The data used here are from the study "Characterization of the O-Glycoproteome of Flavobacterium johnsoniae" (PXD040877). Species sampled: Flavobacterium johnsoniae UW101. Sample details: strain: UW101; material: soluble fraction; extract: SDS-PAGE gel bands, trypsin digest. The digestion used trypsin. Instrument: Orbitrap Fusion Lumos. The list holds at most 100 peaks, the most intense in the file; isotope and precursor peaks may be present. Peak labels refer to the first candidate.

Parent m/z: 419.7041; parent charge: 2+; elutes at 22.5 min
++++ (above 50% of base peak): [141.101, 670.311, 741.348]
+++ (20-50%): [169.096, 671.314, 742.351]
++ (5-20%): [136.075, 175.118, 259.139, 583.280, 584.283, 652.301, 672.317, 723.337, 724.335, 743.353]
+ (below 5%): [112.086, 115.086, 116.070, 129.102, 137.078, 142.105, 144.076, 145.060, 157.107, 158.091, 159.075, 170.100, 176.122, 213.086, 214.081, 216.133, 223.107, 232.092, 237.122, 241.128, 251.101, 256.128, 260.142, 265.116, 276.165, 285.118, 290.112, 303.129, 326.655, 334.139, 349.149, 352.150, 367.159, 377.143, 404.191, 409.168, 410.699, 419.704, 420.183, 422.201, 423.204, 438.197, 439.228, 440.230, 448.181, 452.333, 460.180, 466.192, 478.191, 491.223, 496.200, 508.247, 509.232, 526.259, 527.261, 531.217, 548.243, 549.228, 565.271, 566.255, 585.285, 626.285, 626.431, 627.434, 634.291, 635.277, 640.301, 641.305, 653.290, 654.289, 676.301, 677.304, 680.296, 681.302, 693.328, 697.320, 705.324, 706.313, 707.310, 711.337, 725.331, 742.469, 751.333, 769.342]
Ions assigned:
| m/z | ion |
|---|---|
| 175.12 | y1+ |
| 276.17 | y2+ |
| 439.23 | y3+ |
| 526.26 | y4+ |
| 583.28 | y5+ |
| 670.31 | y6+ |
| 741.35 | y7+ |
| 169.10 | b2+ |
| 256.13 | b3+ |
| 157.11 | y1-H2O+ |
| 158.09 | y1-NH3+ |
| 259.14 | y2-NH3+ |
| 422.20 | y3-NH3+ |
| 508.25 | y4-H2O+ |
| 509.23 | y4-NH3+ |
| 565.27 | y5-H2O+ |
| 566.26 | y5-NH3+ |
| 652.30 | y6-H2O+ |
| 653.29 | y6-NH3+ |
| 326.66 | y6-H2O++ |
| 723.34 | y7-H2O+ |
| 141.10 | a2+ |
| 410.70 | p-H2O++ |
| 419.70 | p++ |
| 145.06 | internal SG |
| 159.08 | internal AS |
| 214.08 | internal SGS-H2O |
| 223.11 | internal SY-CO |
| 232.09 | internal SGS |
| 237.12 | internal YT-CO |
| 251.10 | internal SY |
| 265.12 | internal YT |
| 303.13 | internal ASGS |
| 334.14 | internal SYT-H2O |
| 352.15 | internal SYT |
| 409.17 | internal GSYT |
| 112.09 | imm R-NH3 |
| 136.08 | imm Y |
| 137.08 | imm Y 13C |
| 142.11 | a2+ 13C |
| 170.10 | b2+ 13C |
| 176.12 | y1+ 13C |
| 260.14 | y2-NH3+ 13C |
| 423.20 | y3-NH3+ 13C |
| 440.23 | y3+ 13C |
| 527.26 | y4+ 13C |
| 584.28 | y5+ 13C |
| 585.29 | y5+ 13C2 |
| 654.29 | y6-NH3+ 13C |
| 671.31 | y6+ 13C |
| 672.32 | y6+ 13C2 |
| 724.34 | y7-H2O+ 13C |
| 725.33 | y7-H2O+ 13C2 |
| 742.35 | y7+ 13C |
| 743.35 | y7+ 13C2 |
ID: PASGSYTR
Confidence: confident, 99%
Theoretical neutral mass: 837.3981 Da | Precursor error: -5.3 ppm | Matched intensity: 91% | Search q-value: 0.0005 | From protein: oxoglutarate dehydrogenase (succinyl-transferring) (kgd, A5FKI2) | Position in protein: 898-905 | Precursor neutral mass: 837.394 Da | Specificity: one end was not made by the enzyme